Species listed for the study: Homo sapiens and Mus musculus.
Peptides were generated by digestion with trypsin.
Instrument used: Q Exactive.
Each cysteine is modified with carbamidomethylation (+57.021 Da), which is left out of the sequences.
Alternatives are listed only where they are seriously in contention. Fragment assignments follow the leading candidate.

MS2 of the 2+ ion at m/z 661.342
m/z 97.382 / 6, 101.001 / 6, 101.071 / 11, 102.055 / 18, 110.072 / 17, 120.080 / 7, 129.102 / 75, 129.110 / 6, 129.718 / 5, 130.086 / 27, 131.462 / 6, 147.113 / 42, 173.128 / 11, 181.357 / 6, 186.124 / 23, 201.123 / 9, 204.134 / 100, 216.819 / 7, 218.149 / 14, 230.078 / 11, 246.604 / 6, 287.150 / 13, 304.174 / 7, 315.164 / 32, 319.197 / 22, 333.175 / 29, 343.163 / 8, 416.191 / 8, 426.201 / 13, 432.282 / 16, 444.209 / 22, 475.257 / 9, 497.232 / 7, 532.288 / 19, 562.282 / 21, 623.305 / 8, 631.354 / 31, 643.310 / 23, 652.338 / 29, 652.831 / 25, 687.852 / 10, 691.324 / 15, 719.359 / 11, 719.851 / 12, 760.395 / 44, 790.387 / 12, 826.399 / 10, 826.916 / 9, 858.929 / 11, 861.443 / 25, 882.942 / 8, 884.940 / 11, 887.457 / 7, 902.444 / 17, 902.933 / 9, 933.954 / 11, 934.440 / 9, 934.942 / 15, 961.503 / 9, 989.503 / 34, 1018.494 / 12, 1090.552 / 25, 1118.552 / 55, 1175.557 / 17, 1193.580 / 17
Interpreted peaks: 147.11 y1 +K; 204.13 y2 +G; 333.18 y3 +E; 562.28 y5 +TQ; 691.32 y6 +E; 790.39 y7 +V; 1018.49 y9 +EV; 304.17 b2 +FR; 532.29 b4 +EV; 631.35 b5 +V; 760.40 b6 +E; 861.44 b7 +T; 989.50 b8 +Q; 1118.55 b9 +E; 1175.56 b10 +G; 129.10 y1-H2O; 130.09 y1-NH3; 186.12 y2-H2O; 315.16 y3-H2O; 444.21 y4-NH3; 287.15 b2-NH3; 416.19 b3-NH3; 961.50 a8; 1090.55 a9; 652.34 precursor-H2O++; 652.83 precursor-NH3++; 101.07 imm. Q; 102.06 imm. E; 120.08 imm. F
Likeliest peptide: FREVVETQEGK 99%
Mods: none; Monoisotopic mass: 1320.6674 Da; Matched intensity: 67%; Bonds covered: 8 of 10; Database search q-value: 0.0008; Protein: Large ribosomal subunit protein mL66 (MRPS18A, Q9NVS2); Protein's organism: Homo sapiens; Measured neutral mass: 1320.669 Da